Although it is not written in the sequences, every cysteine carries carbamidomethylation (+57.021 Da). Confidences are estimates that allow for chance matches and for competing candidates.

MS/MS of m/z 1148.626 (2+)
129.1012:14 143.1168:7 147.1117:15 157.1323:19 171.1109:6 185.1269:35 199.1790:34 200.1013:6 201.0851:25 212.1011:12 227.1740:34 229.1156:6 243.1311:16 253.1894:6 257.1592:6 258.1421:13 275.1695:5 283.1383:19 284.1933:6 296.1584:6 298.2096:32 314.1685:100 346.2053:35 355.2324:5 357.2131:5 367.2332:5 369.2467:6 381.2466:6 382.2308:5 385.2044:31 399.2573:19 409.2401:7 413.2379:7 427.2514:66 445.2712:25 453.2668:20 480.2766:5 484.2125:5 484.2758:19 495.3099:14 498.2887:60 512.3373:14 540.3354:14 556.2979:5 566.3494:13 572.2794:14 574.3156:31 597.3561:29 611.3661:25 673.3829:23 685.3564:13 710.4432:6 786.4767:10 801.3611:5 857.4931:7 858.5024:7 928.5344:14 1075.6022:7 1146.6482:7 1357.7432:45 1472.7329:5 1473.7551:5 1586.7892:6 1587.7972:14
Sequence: ILAELAVNDPNAFAALVEVAQK, 0.99
Molecular formula: C104H170N26O32 | Monoisotopic mass: 2295.2474 Da | Backbone bonds with an ion: 18 of 21 | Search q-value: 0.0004 | From protein: Large ribosomal subunit protein bL20 (rplT, O88058) | Organism: Streptomyces coelicolor | Order not fixed by the main ion series: N8-D9, P10-N11
Ion assignments: y1 at 147.1117, y2 at 275.1695, y3 at 346.2053, y4 at 445.2712, y5 at 574.3156, y6 at 673.3829, y7 at 786.4767, y8 at 857.4931, y9 at 928.5344, y10 at 1075.6022, y11 at 1146.6482, y13 at 1357.7432, y15 at 1586.7892, b2 at 227.1740, b3 at 298.2096, b4 at 427.2514, b5 at 540.3354, b6 at 611.3661, b7 at 710.4432, y1-18 at 129.1012, y2-18 at 257.1592, y2-17 at 258.1421, y5-18 at 556.2979, b4-18 at 409.2401, a2 at 199.1790, a4 at 399.2573, a5 at 512.3373, int. AV-28 at 143.1168, int. LA-28 at 157.1323, int. AV at 171.1109, int. LA at 185.1269, int. AQ at 200.1013, int. AE at 201.0851, int. PN at 212.1011, int. VE at 229.1156, int. EL at 243.1311, int. PNA at 283.1383, int. LAV at 284.1933, int. LAE-18 at 296.1584, int. LAE at 314.1685, int. AALV at 355.2324, int. AELA at 385.2044, int. ELAV at 413.2379, int. PNAFAA at 572.2794, y8 13C at 858.5024

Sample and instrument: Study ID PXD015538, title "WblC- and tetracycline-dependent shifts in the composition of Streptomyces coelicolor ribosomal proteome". The sample was obtained from Streptomyces coelicolor A3(2). The sample: strain: A3(2); material: 70S ribosome fraction; genotype: wblC deletion mutant; treatment: tetracycline; dose: 0.25 µg/ml; time: 2 h. Protein cleavage by trypsin. Run on Q Exactive, fragmented with HCD.